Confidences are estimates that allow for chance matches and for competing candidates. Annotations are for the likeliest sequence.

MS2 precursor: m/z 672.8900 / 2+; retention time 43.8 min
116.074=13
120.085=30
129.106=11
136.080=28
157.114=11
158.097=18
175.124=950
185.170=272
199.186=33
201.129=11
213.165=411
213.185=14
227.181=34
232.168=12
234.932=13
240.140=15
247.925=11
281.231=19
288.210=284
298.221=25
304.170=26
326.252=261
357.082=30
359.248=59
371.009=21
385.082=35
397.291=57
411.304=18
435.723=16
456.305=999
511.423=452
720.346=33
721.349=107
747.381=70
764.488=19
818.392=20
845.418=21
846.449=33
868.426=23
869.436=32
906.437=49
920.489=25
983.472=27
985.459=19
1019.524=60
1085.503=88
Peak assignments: -
Peptide call: [Acetyl]-AVLLWVWFLR
ID confidence: 60%

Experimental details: Derived from Homo sapiens. The fragmentation method was HCD.